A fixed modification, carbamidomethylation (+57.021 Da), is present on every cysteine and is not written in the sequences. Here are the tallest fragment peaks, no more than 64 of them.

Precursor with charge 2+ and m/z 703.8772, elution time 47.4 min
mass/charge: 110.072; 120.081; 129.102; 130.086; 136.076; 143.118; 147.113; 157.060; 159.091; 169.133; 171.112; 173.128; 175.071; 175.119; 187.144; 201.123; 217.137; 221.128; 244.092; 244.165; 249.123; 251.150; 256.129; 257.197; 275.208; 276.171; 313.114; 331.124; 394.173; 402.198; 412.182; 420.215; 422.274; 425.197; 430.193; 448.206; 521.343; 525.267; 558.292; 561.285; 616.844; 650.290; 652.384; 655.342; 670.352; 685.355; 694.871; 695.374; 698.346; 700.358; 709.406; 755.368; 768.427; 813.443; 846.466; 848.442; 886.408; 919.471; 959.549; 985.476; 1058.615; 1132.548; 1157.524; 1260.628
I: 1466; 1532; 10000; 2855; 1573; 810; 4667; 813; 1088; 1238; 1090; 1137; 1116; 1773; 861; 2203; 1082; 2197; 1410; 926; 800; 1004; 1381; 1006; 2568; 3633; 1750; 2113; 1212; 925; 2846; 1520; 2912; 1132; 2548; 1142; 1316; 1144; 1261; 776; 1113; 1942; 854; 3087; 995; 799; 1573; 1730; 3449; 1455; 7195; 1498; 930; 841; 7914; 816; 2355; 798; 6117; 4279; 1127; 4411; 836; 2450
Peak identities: 147.11 [y1 +K], 275.21 [y2 +K], 422.27 [y3 +F], 521.34 [y4 +V], 652.38 [y5 +M], 709.41 [y6 +G], 846.47 [y7 +H], 959.55 [y8 +L], 1058.62 [y9 +V], 616.84 [y11++ +SS], 175.07 [b2 +SS], 448.21 [b5 +SSV], 561.29 [b6 +L], 698.35 [b7 +H], 755.37 [b8 +G], 886.41 [b9 +M], 985.48 [b10 +V], 1132.55 [b11 +F], 1260.63 [b12 +K], 129.10 [y1-H2O], 130.09 [y1-NH3], 257.20 [y2-H2O], 157.06 [b2-H2O], 244.09 [b3-H2O], 331.12 [b4-H2O], 430.19 [b5-H2O], 670.35 [a7], 694.87 [p-H2O++], 251.15 [LH internal], 276.17 [FK internal], 425.20 [HGMV internal], 110.07 [Imm-H], 120.08 [Imm-F], 695.37 [p-H2O++ 13C]
Peptide matches:
1. SSSSVLHGMVFKK (0.99)
PTMs: none; Precursor mass error: +0.8 ppm; Explained intensity: 69%; Bond coverage: 10 of 12; Protein match: T-complex protein 1 subunit theta (CCT8, P50990); Position in protein: 213-225; Taxon: Homo sapiens; Measured neutral mass: 1405.740 Da; Order not shown by the fragments: none

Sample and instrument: Derived from Homo sapiens. Fragmented by HCD.